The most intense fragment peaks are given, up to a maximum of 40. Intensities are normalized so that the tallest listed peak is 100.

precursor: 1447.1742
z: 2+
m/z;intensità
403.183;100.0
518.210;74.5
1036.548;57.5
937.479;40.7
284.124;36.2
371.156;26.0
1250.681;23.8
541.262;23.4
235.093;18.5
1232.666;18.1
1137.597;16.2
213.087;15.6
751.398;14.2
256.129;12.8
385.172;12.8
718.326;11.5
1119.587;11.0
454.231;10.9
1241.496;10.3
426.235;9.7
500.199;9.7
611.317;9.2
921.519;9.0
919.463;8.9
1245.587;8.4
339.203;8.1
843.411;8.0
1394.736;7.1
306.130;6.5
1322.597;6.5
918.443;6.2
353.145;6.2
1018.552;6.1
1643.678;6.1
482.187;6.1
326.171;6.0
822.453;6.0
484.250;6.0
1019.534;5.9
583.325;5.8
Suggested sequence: DPLQSPLWVTLGSSS(+79.97)PTESLTVDPASE
Match probability: 0.80
Other contenders: DPLQSPLWVTLGSS(+79.97)SPTESLTVDPASE - 0.15
Protein: Protein-glucosylgalactosylhydroxylysine glucosidase (PGGHG, Q32M88)
Organism: Homo sapiens
Measured neutral mass: 2892.334 Da
Fragment annotation (best match): 213.087 b2; 235.093 y2; 256.129 internal-PAS; 284.124 internal-DPA; 306.130 y3; 326.171 b3; 339.203 internal-PLQ; 371.156 internal-DPAS; 385.172 y4-H2O; 403.183 y4; 426.235 a4; 454.231 b4; 500.199 y5-H2O; 518.210 y5; 541.262 b5; 718.326 y7; 751.398 b7; 918.443 y9; 919.463 b8-H2O; 937.479 b8; 1036.548 b9; 1119.587 b10-H2O; 1137.597 b10; 1232.666 b11-H2O; 1245.587 y12; 1250.681 b11; 1394.736 b13; 1643.678 y16

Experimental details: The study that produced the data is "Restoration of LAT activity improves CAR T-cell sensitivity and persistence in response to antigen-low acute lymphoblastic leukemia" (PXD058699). Organism(s): Homo sapiens. Protein digestion was performed with trypsin. Instrument of acquisition: Q Exactive HF-X. Peaks come from MaxQuant's processed lists, in which most multiply charged fragments are given as 1+.